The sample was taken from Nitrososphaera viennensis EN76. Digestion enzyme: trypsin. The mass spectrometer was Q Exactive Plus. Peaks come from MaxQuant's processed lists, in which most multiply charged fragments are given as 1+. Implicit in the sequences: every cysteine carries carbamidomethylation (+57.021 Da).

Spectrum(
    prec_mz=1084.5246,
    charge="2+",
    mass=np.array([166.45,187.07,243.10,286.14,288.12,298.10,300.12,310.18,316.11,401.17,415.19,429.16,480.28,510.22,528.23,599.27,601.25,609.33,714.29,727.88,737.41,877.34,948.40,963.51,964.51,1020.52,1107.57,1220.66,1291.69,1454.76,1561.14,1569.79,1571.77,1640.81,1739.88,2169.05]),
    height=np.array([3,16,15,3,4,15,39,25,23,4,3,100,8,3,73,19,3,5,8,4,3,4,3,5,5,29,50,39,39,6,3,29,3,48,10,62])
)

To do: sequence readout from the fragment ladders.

The precursor appears at m/z 1084.5246 with charge 2+; its neutral mass is 2167.035 Da.

The y ladder begins at 19.018 (water plus a proton) and is read from the C-terminus:
y2 310.18: +291.16 = a gap, perhaps K + Y
y4 480.28: +170.10 = a gap, perhaps A + V, or G + L/I
y5 609.33: +129.05 = E
y6 737.41: +128.08 = K
y8 963.51: +226.10 = a gap, perhaps E + P
y9 1020.52: +57.01 = G
y10 1107.57: +87.05 = S
y11 1220.66: +113.09 = L/I
y12 1291.69: +71.03 = A
y13 1454.76: +163.07 = Y
y14 1569.79: +115.03 = D
y15 1640.81: +71.02 = A
y16 1739.88: +99.07 = V
Remainder from the last y ion to MH+: 428.16 = an open gap

b ions in order from the N-terminus, measured from a proton (1.007):
b2 243.10: +242.09 = a gap, perhaps N + Q
b3 300.12: +57.02 = G
b4 429.16: +129.04 = E
b5 528.23: +99.07 = V
b6 599.27: +71.04 = A
b7 714.29: +115.02 = D
b8 877.34: +163.05 = Y

Together the steps give {242.09}GEVADYALSG{226.10}KE{170.10}{291.16}, with each open stretch written as its mass. Leu and Ile weigh the same, so both are written L.

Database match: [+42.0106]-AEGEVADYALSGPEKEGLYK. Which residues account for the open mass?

242.09: [+42.0106]-AE, 242.090 by calculation
226.10: PE, 226.095 by calculation
170.10: GL, 170.106 by calculation
291.16: YK, 291.158 by calculation
Its calculated mass is 2167.032 Da, and the precursor gives 2167.035.

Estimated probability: 0.99
Labelled peaks: int EG = 187.07; b2+ = 243.10; int GEV = 286.14; int EGE-H2O = 298.10; b3+ = 300.12; y2+ = 310.18; int EGE = 316.11; b4+ = 429.16; y4+ = 480.28; b5-H2O+ = 510.22; b5+ = 528.23; b6+ = 599.27; y5+ = 609.33; b7+ = 714.29; y13++ = 727.88; y6+ = 737.41; b8+ = 877.34; b9+ = 948.40; y8+ = 963.51; y8+ 13C = 964.51; y9+ = 1020.52; y10+ = 1107.57; y11+ = 1220.66; y12+ = 1291.69; y13+ = 1454.76; y14+ = 1569.79; y15+ = 1640.81; y16+ = 1739.88